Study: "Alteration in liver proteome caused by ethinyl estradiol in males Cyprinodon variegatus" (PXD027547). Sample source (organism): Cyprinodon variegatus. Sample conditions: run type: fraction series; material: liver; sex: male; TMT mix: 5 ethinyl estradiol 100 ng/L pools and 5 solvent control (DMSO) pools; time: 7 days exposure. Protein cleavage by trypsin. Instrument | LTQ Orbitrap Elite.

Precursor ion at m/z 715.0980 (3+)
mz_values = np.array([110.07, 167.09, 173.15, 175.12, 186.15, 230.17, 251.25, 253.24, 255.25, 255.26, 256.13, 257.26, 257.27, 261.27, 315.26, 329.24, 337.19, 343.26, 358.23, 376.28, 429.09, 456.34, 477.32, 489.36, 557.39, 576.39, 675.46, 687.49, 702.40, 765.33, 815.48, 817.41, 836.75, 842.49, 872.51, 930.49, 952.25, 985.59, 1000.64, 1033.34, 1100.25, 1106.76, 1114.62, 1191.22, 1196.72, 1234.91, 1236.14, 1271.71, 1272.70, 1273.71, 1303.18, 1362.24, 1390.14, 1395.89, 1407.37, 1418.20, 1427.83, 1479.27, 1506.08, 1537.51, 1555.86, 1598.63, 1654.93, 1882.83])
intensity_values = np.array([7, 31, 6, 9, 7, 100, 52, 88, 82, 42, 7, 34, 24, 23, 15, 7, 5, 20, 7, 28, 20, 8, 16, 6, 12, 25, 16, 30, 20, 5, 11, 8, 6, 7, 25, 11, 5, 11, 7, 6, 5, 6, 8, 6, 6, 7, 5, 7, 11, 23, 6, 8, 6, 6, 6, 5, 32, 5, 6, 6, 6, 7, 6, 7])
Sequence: [TMT6plex]-IGTSGGIGLEPGTVVVTK[TMT6plex], confident
Molecular formula: C90[13C]8H169N21[15N]2O29
Calculated mass: 2142.2666 Da
Precursor error: +2.6 ppm
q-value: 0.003
Protein: Uridine phosphorylase (A0A3Q2CTQ7)
Location: 136-153
Ions assigned: 230.17 [intact tag], 315.26 [a1], 343.26 [b1], 376.28 [y1], 477.32 [y2], 576.39 [y3], 675.46 [y4], 702.40 [b6], 815.48 [b7], 872.51 [b8], 985.59 [b9], 1114.62 [b10]